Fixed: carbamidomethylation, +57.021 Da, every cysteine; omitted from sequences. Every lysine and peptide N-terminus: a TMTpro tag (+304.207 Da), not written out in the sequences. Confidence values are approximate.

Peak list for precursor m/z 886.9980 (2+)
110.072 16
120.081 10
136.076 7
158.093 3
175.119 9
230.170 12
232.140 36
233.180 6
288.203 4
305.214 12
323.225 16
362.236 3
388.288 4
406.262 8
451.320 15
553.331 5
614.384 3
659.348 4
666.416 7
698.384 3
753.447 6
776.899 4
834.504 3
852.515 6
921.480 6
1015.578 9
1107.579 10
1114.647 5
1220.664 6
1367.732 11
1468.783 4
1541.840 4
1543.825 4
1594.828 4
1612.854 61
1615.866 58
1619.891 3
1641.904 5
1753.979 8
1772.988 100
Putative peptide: TFLSVYVAQLDGR
P(correct): 99%
Other possibilities: none close
Calculated monoisotopic mass: 1771.9793 Da; Error: +1.2 ppm; Backbone bonds with an ion: 9 of 12; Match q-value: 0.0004; From protein: ATP-binding cassette sub-family D member 1 (ABCD1, A0A9F2QVR2); Species: Python bivittatus; Observed mass: 1771.981 Da
Fragment assignments:
* 120.08 = Imm-F
* 136.08 = Imm-Y
* 158.09 = y1-NH3
* 175.12 = y1
* 232.14 = y2
* 305.21 = intact tag
* 406.26 = b1
* 553.33 = b2
* 659.35 = y6
* 666.42 = b3
* 753.45 = b4
* 834.50 = b5-H2O
* 852.52 = b5
* 921.48 = y8
* 1015.58 = b6
* 1107.58 = y10
* 1114.65 = b7
* 1220.66 = y11
* 1367.73 = y12
* 1772.99 = prec

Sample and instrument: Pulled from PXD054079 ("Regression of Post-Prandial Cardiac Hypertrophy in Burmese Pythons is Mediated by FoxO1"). The sample analysed here came from Python bivittatus. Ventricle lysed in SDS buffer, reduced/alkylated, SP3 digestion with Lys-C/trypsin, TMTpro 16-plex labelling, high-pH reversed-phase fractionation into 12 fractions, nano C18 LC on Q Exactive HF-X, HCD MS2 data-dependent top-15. Recorded for this sample: material: heart ventricle tissue; mixed: pooled feeding timepoints (TMT multiplex). The enzyme used for digestion was trypsin. Instrument of acquisition: Q Exactive HF-X. Fragment peaks have been charge-reduced to 1+ wherever their charge could be determined.